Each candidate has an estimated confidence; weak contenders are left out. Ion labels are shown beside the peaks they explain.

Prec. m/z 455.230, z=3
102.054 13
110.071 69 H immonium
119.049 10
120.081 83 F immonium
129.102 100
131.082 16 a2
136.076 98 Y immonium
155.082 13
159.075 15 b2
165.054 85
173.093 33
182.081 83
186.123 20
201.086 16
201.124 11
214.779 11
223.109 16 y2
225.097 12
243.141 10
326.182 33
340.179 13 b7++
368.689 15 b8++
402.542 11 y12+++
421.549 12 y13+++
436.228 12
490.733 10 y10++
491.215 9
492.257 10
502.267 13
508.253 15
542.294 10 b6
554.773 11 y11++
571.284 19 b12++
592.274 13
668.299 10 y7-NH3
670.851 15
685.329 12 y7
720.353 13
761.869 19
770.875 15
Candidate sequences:
- TGPKASHGYGGKFG	0.99
Modifications: none; Molecular formula: C61H90N18O18; Explained intensity: 42%; Bonds covered: 8 of 13; From protein: Src substrate cortactin (CTTN, Q14247); Location: 76-89; Species: Homo sapiens; Precursor neutral mass: 1362.668 Da; Order not shown by the fragments: A5-S6, Y9-K12, F13-G14

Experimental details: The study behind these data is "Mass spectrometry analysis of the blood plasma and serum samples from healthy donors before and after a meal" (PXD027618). Species sampled: Homo sapiens. Conditions of this sample: material: blood serum; clinical group: healthy; extract: endogenous peptides (below 10 kDa ultrafiltrate, C18 desalted). No digest: the peptides were measured without adding a protease. Data were collected on Q Exactive HF.